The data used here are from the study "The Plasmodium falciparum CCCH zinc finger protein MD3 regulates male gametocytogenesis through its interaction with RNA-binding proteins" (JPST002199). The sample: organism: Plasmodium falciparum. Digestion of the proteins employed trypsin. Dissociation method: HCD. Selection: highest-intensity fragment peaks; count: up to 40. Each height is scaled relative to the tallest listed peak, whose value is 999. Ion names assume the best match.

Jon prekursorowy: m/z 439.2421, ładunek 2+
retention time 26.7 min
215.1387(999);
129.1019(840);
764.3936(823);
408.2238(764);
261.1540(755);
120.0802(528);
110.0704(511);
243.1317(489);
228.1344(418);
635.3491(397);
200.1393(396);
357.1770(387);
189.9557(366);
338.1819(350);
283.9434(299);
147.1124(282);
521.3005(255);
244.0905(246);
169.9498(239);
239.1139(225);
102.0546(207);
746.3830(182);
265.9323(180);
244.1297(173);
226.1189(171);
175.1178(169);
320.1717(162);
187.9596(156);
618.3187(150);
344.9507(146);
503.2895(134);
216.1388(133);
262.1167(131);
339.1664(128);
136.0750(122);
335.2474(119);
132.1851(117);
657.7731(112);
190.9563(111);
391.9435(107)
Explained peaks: y1+ = 147.1124, y2+ = 261.1540, y3+ = 408.2238, y4+ = 521.3005, y5+ = 635.3491, y6+ = 764.3936, b2+ = 243.1317, b3+ = 357.1770, y1-H2O+ = 129.1019, y2-NH3+ = 244.1297, y5-NH3+ = 618.3187, y6-H2O+ = 746.3830, b3-H2O+ = 339.1664, a2+ = 215.1387, int. NI-CO = 200.1393, int. NI = 228.1344, int. EN = 244.0905, int. FN = 262.1167, Imm-E = 102.0546, Imm-F = 120.0802
Best hit: IENIFNK
Chance of being right: 99%
Other possibilities: none
Molecular formula: C40H64N10O12 | Theoretical neutral mass: 876.4705 Da | Error: -1.0 ppm | Explained intensity: 69% | Bonds covered: 6 of 6 | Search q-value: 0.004 | Observed mass: 876.470 Da | Order taken from the database: none